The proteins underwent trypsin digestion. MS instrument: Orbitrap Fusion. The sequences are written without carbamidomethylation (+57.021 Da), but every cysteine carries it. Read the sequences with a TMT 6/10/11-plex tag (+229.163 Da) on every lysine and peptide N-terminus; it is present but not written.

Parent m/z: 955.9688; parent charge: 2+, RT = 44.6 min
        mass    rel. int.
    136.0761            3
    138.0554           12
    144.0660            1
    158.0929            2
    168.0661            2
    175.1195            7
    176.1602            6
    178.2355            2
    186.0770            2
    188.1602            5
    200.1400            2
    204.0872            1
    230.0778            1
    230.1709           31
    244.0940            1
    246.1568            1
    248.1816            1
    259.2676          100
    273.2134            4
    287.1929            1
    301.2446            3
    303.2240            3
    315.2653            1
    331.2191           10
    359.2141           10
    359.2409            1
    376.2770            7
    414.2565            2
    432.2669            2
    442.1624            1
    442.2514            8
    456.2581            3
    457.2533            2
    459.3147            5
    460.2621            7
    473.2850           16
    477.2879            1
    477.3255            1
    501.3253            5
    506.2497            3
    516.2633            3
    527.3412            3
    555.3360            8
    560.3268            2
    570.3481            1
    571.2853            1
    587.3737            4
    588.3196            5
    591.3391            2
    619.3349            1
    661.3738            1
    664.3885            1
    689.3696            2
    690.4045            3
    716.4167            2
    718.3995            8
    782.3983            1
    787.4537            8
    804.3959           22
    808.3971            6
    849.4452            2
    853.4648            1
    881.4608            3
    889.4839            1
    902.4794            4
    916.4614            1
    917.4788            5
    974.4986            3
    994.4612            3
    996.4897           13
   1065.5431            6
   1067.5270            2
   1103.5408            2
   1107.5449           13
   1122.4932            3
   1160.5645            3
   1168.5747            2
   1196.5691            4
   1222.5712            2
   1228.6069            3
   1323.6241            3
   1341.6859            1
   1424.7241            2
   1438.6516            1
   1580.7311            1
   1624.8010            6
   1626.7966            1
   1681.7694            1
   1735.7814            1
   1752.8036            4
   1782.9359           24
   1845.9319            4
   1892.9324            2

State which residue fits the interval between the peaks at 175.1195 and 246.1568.
The gap equals 71.0373 and corresponds to alanine (A), which has a residue mass of 71.0371.

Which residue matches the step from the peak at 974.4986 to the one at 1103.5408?
Gap of 129.0422 observed, consistent with residue mass 129.0426 for glutamate (E).

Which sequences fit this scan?
TEQTDIGEGYDNLAR 99%

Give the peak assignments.
y1 175.1195, y2 246.1568, y3 359.2409, y4 473.2850, y7 808.3971, y9 994.4612, y10 1107.5449, y11 1222.5712, y14 1580.7311, b1 331.2191, b2 460.2621, b3 588.3196, b4 689.3696, b5 804.3959, b6 917.4788, b7 974.4986, b8 1103.5408, b9 1160.5645, b10 1323.6241, b11 1438.6516, y1-17 158.0929, y4-17 456.2581, b2-18 442.2514, a1 303.2240, a2 432.2669, a3 560.3268, a4 661.3738, a6 889.4839, GEG internal 244.0940, immonium Y 136.0761, tag ion 230.1709

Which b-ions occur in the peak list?
b1, b2, b3, b4, b5, b6, b7, b8, b9, b10 and b11.